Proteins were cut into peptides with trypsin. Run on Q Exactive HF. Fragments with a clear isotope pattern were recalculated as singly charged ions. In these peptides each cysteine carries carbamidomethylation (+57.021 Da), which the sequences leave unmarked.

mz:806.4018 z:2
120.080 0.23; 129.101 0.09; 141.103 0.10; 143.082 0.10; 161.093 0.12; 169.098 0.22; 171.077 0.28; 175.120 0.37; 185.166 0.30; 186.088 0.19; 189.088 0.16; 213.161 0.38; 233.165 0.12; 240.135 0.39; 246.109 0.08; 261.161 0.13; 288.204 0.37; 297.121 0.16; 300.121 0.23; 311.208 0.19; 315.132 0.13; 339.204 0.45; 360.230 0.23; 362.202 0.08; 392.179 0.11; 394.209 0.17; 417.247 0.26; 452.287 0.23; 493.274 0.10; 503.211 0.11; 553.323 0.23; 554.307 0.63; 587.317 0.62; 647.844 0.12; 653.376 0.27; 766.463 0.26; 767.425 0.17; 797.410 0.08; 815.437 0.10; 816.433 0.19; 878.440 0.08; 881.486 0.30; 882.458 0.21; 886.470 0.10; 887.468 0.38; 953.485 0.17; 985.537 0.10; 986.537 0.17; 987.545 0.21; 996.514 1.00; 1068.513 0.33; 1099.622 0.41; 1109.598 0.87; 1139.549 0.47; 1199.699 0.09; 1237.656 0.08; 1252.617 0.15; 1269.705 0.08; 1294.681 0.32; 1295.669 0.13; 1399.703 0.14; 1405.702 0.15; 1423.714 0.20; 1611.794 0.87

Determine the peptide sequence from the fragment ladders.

The uncharged mass of the precursor at m/z 806.4018 (2+) is 1610.789 Da.

From the C-terminus, the y series, with water plus one proton (19.018) as its origin:
y1 175.120: +156.102 = R
y2 288.204: +113.084 = L/I
y3 417.247: +129.043 = E
y4 554.307: +137.060 = H
y5 653.376: +99.069 = V
y6 766.463: +113.087 = L/I
y7 881.486: +115.023 = D
y8 996.514: +115.028 = D
y9 1109.598: +113.084 = L/I
y10 1237.656: +128.058 = Q
y11 1294.681: +57.025 = G
y12 1423.714: +129.033 = E
Interval from the last y ion to the full peptide (MH+): 188.08 = a gap consistent with S + T

Beginning at a proton (1.007), read the b ions from the N-terminus:
b2 189.088: +188.081 = a gap consistent with G + M, or S + T
b ion 503.211: +314.123 = a gap consistent with Q + W

These singly charged ions give only part of the sequence: [188.081 Da]EGQLDDLVHELR. Mass does not tell L from I, so L stands for either.

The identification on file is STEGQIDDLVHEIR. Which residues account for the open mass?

- ST: calculated 188.080, observed 188.081
Total: 1610.790 Da calculated, 1610.789 Da from the precursor.

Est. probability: 0.99
What each peak is: a2 = 161.09; b2-H2O = 171.08; y1 = 175.12; b2 = 189.09; y2 = 288.20; internal EGQ-H2O = 297.12; b3-H2O = 300.12; internal EGQ = 315.13; y3 = 417.25; b5 = 503.21; y4 = 554.31; y11++ = 647.84; y5 = 653.38; y6 = 766.46; y7 = 881.49; y8 = 996.51; y9 = 1109.60; y10 = 1237.66; y11 = 1294.68; y12-H2O = 1405.70; y12 = 1423.71; prec = 1611.79